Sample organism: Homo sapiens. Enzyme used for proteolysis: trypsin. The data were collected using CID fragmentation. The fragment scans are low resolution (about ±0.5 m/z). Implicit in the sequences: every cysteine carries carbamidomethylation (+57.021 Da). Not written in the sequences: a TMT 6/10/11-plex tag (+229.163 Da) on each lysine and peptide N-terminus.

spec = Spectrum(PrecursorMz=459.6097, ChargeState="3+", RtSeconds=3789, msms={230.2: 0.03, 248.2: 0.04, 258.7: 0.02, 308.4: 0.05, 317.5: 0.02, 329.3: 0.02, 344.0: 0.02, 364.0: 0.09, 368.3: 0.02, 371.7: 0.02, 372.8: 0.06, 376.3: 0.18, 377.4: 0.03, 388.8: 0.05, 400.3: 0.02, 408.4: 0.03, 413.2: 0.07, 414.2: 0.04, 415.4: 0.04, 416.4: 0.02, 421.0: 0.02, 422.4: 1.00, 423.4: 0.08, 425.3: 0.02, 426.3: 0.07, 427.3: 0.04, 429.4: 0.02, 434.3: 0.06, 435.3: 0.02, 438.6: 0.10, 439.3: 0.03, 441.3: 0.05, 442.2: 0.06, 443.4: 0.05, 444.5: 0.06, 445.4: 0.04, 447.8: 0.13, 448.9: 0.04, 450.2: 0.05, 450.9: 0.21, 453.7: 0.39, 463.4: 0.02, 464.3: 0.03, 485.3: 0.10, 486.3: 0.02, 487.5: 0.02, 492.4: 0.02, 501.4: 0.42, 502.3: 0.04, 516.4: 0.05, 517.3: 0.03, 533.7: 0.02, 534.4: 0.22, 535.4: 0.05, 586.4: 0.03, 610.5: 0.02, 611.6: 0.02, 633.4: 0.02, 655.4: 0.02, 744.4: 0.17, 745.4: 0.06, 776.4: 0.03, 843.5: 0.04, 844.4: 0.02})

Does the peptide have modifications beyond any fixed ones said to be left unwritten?
None.

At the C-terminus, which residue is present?
Lysine, K.

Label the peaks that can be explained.
mz,ion
364.0,b5-H2O++
376.3,y1
377.4,y1 isotope
422.4,b6++
453.7,p-H2O+++
501.4,b8++
534.4,y3
535.4,y3 isotope
586.4,b3
633.4,y4
744.4,b5
745.4,b5 isotope
843.5,b6
844.4,b6 isotope

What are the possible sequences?
DQLSAVASK [99%]

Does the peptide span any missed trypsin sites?
There are none.

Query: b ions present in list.
b3, b5, b6 and b8.